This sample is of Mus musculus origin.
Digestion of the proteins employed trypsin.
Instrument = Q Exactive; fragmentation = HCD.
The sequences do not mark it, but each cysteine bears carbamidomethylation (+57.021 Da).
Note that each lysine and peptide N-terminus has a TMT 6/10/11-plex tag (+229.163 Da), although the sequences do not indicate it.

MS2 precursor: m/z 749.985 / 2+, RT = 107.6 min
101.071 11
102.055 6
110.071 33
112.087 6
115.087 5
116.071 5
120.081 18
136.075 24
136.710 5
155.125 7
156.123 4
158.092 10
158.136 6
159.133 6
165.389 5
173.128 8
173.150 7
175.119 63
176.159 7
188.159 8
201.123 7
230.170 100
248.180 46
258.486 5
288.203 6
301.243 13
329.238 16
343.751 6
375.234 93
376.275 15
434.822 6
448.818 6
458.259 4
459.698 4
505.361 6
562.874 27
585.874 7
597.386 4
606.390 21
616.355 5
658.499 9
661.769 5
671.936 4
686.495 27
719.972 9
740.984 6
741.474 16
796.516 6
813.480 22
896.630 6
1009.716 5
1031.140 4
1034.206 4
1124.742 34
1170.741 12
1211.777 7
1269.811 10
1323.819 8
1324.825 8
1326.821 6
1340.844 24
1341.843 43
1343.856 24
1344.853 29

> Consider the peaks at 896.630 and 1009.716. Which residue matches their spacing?
The distance between the peaks is 113.086, which fits the residue mass of leucine or isoleucine (L/I), 113.084.

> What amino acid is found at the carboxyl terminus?
R (arginine).

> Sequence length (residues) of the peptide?
Peptide length = 9 residues.

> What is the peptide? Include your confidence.
VKPLLN[Deamidated]SIR
Conf.: 99%

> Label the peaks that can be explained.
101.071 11 unknown
102.055 6 unknown
110.071 33 unknown
112.087 6 R-NH3 immonium
115.087 5 unknown
116.071 5 unknown
120.081 18 unknown
136.075 24 unknown
136.710 5 unknown
155.125 7 unknown
156.123 4 unknown
158.092 10 y(1)-NH3
158.136 6 unknown
159.133 6 unknown
165.389 5 unknown
173.128 8 internal SI-CO
173.150 7 unknown
175.119 63 y(1)
176.159 7 unknown
188.159 8 unknown
201.123 7 internal SI
230.170 100 cleaved tag
248.180 46 unknown
258.486 5 unknown
288.203 6 y(2)
301.243 13 a(1)
329.238 16 b(1)
343.751 6 unknown
375.234 93 y(3)
376.275 15 unknown
434.822 6 unknown
448.818 6 b(4)++
458.259 4 unknown
459.698 4 unknown
505.361 6 b(5)++
562.874 27 b(6)++
585.874 7 y(8)++
597.386 4 b(7)-H2O++
606.390 21 b(7)++
616.355 5 unknown
658.499 9 a(2)
661.769 5 unknown
671.936 4 unknown
686.495 27 b(2)
719.972 9 unknown
740.984 6 p-H2O++
741.474 16 p-NH3++
796.516 6 unknown
813.480 22 y(7)
896.630 6 b(4)
1009.716 5 b(5)
1031.140 4 unknown
1034.206 4 unknown
1124.742 34 b(6)
1170.741 12 y(8)
1211.777 7 b(7)
1269.811 10 unknown
1323.819 8 unknown
1324.825 8 unknown
1326.821 6 unknown
1340.844 24 unknown
1341.843 43 unknown
1343.856 24 unknown
1344.853 29 unknown

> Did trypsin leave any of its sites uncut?
Count: 0.

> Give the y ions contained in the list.
y1, y2, y3, y7 and y8.